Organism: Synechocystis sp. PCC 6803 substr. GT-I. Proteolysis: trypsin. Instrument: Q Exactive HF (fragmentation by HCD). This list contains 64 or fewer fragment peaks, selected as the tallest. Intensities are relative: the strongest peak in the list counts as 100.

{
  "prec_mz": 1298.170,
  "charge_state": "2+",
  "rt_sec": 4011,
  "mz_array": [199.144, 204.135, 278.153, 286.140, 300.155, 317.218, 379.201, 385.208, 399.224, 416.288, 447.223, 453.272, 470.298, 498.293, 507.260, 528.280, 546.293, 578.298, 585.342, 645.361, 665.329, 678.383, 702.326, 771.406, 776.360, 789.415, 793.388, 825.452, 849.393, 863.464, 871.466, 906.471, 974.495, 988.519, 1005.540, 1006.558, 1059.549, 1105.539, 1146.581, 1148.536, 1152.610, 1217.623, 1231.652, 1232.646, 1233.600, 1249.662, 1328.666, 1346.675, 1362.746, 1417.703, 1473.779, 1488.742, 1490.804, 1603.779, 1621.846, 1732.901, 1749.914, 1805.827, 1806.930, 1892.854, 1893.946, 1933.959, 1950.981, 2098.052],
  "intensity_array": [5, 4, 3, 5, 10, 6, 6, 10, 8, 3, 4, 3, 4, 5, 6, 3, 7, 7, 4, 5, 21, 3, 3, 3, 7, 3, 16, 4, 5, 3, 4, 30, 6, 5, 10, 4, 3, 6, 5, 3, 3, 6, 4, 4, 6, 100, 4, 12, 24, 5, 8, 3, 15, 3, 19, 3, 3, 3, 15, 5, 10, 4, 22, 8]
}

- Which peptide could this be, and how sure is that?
  VVGELFGSGQMQLPFVLQSAQTMK, probability 99%

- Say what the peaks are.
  {"b2": 199.144, "y2": 278.153, "internal VGE": 286.140, "y3": 379.201, "b4": 385.208, "internal VGEL": 399.224, "internal GELF": 447.223, "a5": 470.298, "b5": 498.293, "y4": 507.260, "y5": 578.298, "internal PFVLQ": 585.342, "b6": 645.361, "y6": 665.329, "b8-H2O": 771.406, "y7-NH3": 776.360, "b8": 789.415, "y7": 793.388, "y8": 906.471, "b10": 974.495, "y9-NH3": 988.519, "y9": 1005.540, "b11": 1105.539, "y10": 1152.610, "y11-H2O": 1231.652, "y11-NH3": 1232.646, "b12": 1233.600, "y11": 1249.662, "b13-H2O": 1328.666, "b13": 1346.675, "y12": 1362.746, "y13-NH3": 1473.779, "y13": 1490.804, "y14": 1621.846, "y15": 1749.914, "y16": 1806.930, "y17": 1893.946, "y18-NH3": 1933.959, "y18": 1950.981, "y19": 2098.052}
Further peaks fit a co-eluting peptide: EVASGLM(ox)SSDDAAEASAYFDFVIGK, charge 2, m/z 1298.59; its peaks: y2 204.135, b3 300.155, y3 317.218, y4 416.288, y6 678.383, y7 825.452, y9 1059.549, y10 1146.581, y11 1217.623, y13 1417.703, y14 1488.742, y17 1805.827, y18 1892.854